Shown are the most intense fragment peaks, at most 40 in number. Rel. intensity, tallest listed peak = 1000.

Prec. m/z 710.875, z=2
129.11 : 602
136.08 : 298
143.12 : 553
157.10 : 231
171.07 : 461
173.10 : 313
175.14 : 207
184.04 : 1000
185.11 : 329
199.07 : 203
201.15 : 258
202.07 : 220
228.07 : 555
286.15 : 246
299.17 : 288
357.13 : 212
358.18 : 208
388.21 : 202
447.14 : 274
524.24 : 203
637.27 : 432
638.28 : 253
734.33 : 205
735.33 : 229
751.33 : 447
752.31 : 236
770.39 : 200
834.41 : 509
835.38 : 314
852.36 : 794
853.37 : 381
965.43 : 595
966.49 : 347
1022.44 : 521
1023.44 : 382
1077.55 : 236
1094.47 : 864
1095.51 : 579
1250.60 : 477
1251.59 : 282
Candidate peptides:
* AVGVELTNGEIYR, 99%
Theoretical neutral mass: 1419.7358 Da | Backbone bonds with an ion: 8 of 12 | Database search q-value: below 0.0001 | Protein: prolycopene isomerase (Tery_2192, Q113A2) | Location: 281-293 | Observed mass: 1419.735 Da
Fragment assignments:
  175.14 y1 +R
  637.27 y5
  751.33 y6 +N
  852.36 y7 +T
  965.43 y8 +L
  1094.47 y9 +E
  1250.60 y11 +GV
  171.07 b2 +AV
  228.07 b3 +G
  157.10 y1-H2O
  734.33 y6-NH3
  1077.55 y9-NH3
  143.12 a2
  299.17 a4
  136.08 Imm-Y
  752.31 y6 iso1
  853.37 y7 iso1
  966.49 y8 iso1
  1095.51 y9 iso1
  1251.59 y11 iso1

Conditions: Sample from Trichodesmium erythraeum IMS101. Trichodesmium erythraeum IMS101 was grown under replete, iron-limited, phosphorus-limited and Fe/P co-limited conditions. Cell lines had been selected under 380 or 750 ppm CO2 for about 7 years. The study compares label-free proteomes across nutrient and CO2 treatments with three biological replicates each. The sample: strain: IMS101. enzyme=trypsin. Recorded on Orbitrap Fusion. MS2 resolution: low (0.5 m/z tolerance).